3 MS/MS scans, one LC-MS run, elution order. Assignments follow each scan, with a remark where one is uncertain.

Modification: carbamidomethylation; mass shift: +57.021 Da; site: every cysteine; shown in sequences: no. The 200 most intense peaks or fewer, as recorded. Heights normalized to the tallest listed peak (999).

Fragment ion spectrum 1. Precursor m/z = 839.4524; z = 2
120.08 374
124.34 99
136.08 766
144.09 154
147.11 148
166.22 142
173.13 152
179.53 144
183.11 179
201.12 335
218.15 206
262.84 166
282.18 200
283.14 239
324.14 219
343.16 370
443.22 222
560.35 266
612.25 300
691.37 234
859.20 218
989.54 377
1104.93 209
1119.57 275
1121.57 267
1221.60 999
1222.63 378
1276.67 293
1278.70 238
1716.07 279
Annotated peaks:
- y1, 147.11
- y2, 218.15
- y6, 560.35
- y7, 691.37
- y10, 989.54
- y13, 1276.67
- b2, 201.12
- b2-H2O, 183.11
- b3-H2O, 282.18
- a2, 173.13
Suggested sequence: ISVTGTENALMAASLAK isolated at M+1
Confidence: 0.45
Lower-ranked matches: ISVTGTENAIMAASLAK isolated at M+1 (confidence 0.45)
Leucine and isoleucine cannot be told apart here.
Precursor neutral mass: 1676.890 Da (M+1 peak)

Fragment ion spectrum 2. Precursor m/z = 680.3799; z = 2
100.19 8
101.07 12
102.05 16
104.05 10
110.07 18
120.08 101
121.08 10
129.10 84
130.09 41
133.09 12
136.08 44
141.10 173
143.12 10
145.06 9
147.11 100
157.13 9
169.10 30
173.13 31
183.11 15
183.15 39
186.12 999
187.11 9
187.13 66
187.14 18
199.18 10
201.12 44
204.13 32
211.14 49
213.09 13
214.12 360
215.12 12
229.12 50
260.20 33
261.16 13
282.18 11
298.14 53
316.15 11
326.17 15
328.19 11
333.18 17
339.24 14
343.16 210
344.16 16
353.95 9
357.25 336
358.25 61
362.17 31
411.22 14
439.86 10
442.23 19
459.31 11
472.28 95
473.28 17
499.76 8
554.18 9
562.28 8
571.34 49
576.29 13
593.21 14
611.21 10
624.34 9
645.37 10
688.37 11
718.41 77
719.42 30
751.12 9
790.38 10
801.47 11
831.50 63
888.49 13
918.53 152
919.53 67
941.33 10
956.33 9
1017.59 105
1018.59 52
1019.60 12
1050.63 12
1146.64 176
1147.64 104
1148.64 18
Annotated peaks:
- y1, 147.11
- y2, 260.20
- y3, 357.25
- y4, 472.28
- y5, 571.34
- y6, 718.41
- y7, 831.50
- y8, 918.53
- y9, 1017.59
- y10, 1146.64
- b2, 214.12
- b3, 343.16
- b4, 442.23
- y1-H2O, 129.10
- y1-NH3, 130.09
- y3-H2O, 339.24
- b6-H2O, 624.34
- a2, 186.12
- internal-VS-H2O, 169.10
- internal-SL-CO, 173.13
- internal-SL-H2O, 183.11
- internal-PL-CO, 183.15
- internal-VS, 187.11
- internal-SL, 201.12
- internal-PL, 211.14
- internal-DP, 213.09
- internal-EV, 229.12
- internal-LF, 261.16
- internal-EVS-H2O, 298.14
- internal-EVS, 316.15
- internal-DPL, 326.17
- internal-FVD, 362.17
- immonium E, 102.05
- immonium F, 120.08
- immonium F M+1, 121.08
- a2 M+1, 187.13
- b2 M+1, 215.12
- b3 M+1, 344.16
- y3 M+1, 358.25
- y4 M+1, 473.28
- y6 M+1, 719.42
- y8 M+1, 919.53
- y9 M+1, 1018.59
- y9 M+2, 1019.60
- y10 M+1, 1147.64
Suggested sequence: [+43.0058]-GIEVSLFVDPLK
Confidence: 0.80
Precursor neutral mass: 1358.745 Da

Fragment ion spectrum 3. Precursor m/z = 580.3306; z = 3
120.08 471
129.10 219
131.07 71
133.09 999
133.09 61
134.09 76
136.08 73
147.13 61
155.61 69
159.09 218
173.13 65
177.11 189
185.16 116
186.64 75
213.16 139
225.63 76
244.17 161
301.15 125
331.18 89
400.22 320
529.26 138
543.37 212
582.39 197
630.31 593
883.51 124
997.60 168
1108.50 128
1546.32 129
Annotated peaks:
- y3, 301.15
- y4, 400.22
- y5, 529.26
- y6, 630.31
- b6, 582.39
- b8, 883.51
- y1-H2O, 129.10
- b3-H2O++, 120.08
- b4-NH3++, 177.11
- internal-LV-CO, 185.16
- internal-LV, 213.16
- immonium W, 159.09
Suggested sequence: KAGILVWDLITEVN[-17.0265]GK
Confidence: 0.40
Precursor neutral mass: 1737.970 Da

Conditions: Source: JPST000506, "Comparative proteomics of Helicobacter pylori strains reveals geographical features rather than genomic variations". Recorded for this sample: organism: Helicobacter pylori. Enzymatic digestion was performed using trypsin.